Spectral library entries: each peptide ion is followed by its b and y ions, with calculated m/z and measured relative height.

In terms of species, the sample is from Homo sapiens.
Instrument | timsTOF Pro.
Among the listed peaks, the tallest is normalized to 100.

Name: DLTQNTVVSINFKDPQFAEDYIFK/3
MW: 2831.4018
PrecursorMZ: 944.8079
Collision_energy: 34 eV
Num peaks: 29
330.166 14 b3
458.225 63 b4
516.755 45 y8²⁺
570.329 55 y4
572.267 25 b5
629.311 54 y10²⁺
673.315 92 b6
750.872 95 y12²⁺
772.384 100 b7
788.404 49 b14²⁺
814.398 40 y6
824.406 36 y13²⁺
836.931 39 b15²⁺
871.452 90 b8
881.428 55 y14²⁺
885.435 16 y7
900.960 89 b16²⁺
937.970 34 y15²⁺
958.484 42 b9
981.486 51 y16²⁺
1031.020 36 y17²⁺
1032.504 26 y8
1080.554 32 y18²⁺
1131.078 60 y19²⁺
1132.047 29 b20²⁺
1188.099 43 y20²⁺
1252.129 35 y21²⁺
1257.615 21 y10
1372.642 39 y11

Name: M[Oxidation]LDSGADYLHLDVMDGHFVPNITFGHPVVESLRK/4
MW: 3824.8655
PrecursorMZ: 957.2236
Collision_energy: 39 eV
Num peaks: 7
376.154 62 b3
503.330 62 y4
706.271 97 b7
847.473 100 y15²⁺
927.562 69 y8
1232.562 44 b11
1240.149 42 y22²⁺

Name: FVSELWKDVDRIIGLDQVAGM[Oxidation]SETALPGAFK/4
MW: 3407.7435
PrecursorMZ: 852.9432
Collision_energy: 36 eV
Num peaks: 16
402.734 100 y8²⁺
463.219 88 b4
519.293 46 y5
576.303 74 b5
584.289 97 y11²⁺
632.377 47 y6
703.414 67 y7
762.382 90 b6
804.461 90 y8
933.504 87 y9
1005.504 50 b8
1008.033 47 b17²⁺
1020.536 24 y10
1093.086 76 b19²⁺
1195.115 97 b21²⁺
1295.630 47 y13

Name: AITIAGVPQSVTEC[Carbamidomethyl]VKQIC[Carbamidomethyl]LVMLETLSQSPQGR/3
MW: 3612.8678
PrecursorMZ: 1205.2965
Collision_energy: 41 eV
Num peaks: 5
457.252 68 y4
470.297 100 b5
544.284 41 y5
626.387 92 b7
973.506 28 y9

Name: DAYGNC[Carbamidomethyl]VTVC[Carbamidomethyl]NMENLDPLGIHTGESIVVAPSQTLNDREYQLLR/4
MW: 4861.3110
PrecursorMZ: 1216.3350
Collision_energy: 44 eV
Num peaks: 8
407.156 73 b4
489.280 100 y7²⁺
681.230 51 b6
780.298 58 b7
881.346 83 b8
902.471 90 y15²⁺
980.414 75 b9
1140.445 30 b10

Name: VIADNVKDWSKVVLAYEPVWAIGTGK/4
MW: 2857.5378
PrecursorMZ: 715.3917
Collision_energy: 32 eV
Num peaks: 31
213.160 49 b2
284.197 22 b3
305.182 21 y3
362.203 100 y4
366.706 33 y7²⁺
399.224 8 b4
464.766 61 y9²⁺
475.287 32 y5
513.267 19 b5
529.287 35 y10²⁺
546.325 73 y6
612.335 27 b6
628.835 27 b11²⁺
678.370 36 b12²⁺
727.904 44 b13²⁺
732.404 73 y7
740.430 30 b7
784.446 49 b14²⁺
819.964 45 b15²⁺
831.472 63 y8
855.457 11 b8
901.496 43 b16²⁺
928.525 78 y9
966.017 47 b17²⁺
1014.544 35 b18²⁺
1041.536 23 b9
1057.568 30 y10
1064.078 42 b19²⁺
1157.118 39 b20²⁺
1220.631 9 y11
1355.732 13 b12

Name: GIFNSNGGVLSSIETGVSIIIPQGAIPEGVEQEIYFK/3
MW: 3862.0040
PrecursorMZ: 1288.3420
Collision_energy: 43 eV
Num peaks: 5
902.959 71 y16²⁺
959.495 75 b10
1046.526 10 b11
1112.562 100 y9
1338.658 16 y11

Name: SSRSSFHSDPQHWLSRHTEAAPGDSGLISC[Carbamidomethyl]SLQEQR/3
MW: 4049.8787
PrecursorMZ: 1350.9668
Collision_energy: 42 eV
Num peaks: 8
505.237 77 b5
689.343 85 y12²⁺
876.396 93 b8
1233.626 70 y10
1256.614 100 y23²⁺
1349.654 94 y24²⁺
1353.593 82 b12
1482.213 94 y26²⁺

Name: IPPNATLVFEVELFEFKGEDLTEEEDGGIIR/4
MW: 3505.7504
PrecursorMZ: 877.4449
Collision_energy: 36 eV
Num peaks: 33
380.203 25 y7²⁺
401.287 24 y3
458.309 16 y4
493.277 29 b5
509.246 52 y9²⁺
515.330 63 y5
559.770 50 y10²⁺
594.325 30 b6
630.357 100 y6
707.409 15 b7
759.400 66 y7
806.477 47 b8
888.442 45 y8
904.439 30 y16²⁺
953.545 17 b9
968.960 39 y17²⁺
1017.485 27 y9
1042.495 27 y18²⁺
1081.064 31 b19²⁺
1082.588 18 b10
1099.037 13 y19²⁺
1118.532 14 y10
1138.578 56 b20²⁺
1163.558 21 y20²⁺
1181.656 19 b11
1195.120 31 b21²⁺
1245.644 21 b22²⁺
1277.613 38 y22²⁺
1310.165 39 b23²⁺
1310.699 12 b12
1351.148 3 y23²⁺
1374.686 18 b24²⁺
1400.682 3 y24²⁺

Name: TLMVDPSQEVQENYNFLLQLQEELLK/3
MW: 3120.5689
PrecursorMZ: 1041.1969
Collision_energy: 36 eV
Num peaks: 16
260.197 48 y2
346.180 81 b3
502.324 69 y4
557.329 100 y9²⁺
560.275 75 b5
631.366 93 y5
744.360 80 b7
744.427 61 y12²⁺
759.425 85 y6
872.418 73 b8
872.509 65 y7
1000.567 27 y8
1100.529 67 b10
1113.651 63 y9
1228.588 43 b11
1281.658 22 y21²⁺

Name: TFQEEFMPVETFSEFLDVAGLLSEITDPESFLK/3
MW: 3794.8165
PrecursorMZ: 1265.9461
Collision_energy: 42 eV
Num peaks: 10
494.297 49 y4
506.225 68 b4
635.267 49 b5
720.393 57 y6
835.420 100 y7
913.376 73 b7
936.467 96 y8
1010.429 52 b8
1049.551 57 y9
1178.594 61 y10

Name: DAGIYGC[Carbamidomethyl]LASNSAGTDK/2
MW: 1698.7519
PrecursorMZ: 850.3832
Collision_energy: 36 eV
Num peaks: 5
262.140 67 y2
779.353 56 y8
850.376 69 b8
850.390 100 y9
921.413 63 b9

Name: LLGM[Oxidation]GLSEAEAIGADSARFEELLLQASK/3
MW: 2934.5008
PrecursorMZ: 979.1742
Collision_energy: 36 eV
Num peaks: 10
546.325 100 y5
601.338 63 b6
688.370 77 b7
803.925 98 y14²⁺
817.412 46 b8
867.955 85 y16²⁺
960.015 26 y18²⁺
1060.055 17 y20²⁺
1168.092 85 y22²⁺
1326.663 65 y25²⁺